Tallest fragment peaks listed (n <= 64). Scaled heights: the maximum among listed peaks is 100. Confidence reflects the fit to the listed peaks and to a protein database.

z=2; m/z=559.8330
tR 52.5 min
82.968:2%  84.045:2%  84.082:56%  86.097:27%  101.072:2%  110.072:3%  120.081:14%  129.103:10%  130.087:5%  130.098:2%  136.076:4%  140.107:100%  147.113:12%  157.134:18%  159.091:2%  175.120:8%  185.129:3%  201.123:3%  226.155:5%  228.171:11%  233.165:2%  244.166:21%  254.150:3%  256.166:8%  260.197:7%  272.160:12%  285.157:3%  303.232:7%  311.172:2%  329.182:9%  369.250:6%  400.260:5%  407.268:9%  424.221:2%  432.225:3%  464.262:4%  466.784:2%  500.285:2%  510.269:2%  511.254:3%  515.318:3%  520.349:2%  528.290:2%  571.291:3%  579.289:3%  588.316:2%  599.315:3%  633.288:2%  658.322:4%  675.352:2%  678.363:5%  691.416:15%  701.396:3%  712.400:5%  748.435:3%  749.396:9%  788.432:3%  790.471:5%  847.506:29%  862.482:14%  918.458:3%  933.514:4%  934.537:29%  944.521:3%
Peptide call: K[Propionyl]SGVGNIFIK
Reliability: likely, 80%
Close rivals: [Propionyl]-KSGVGNIFIK, long shot, 10%
Peak assignments under the best match: Imm-K-NH3 at 84.082 | Imm-L/I at 86.097 | Imm-F at 120.081 | y1-H2O at 129.103 | y1-NH3 at 130.087 | y1 at 147.113 | a1 at 157.134 | a2 at 244.166 | b2-H2O at 254.150 | y2 at 260.197 | b2 at 272.160 | int. GNI at 285.157 | b3-H2O at 311.172 | b3 at 329.182 | y3 at 407.268 | int. GNIF at 432.225 | y4 at 520.349 | b6 at 599.315 | y6 at 691.416 | b7 at 712.400 | y8 at 847.506 | y9 at 934.537

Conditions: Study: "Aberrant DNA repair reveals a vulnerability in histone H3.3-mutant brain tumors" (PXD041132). This one is from Homo sapiens. Sample details: strain: U2OS; material: cells (histone gel bands from total extract). The proteins were cleaved with trypsin. These are HCD spectra acquired on Q Exactive HF.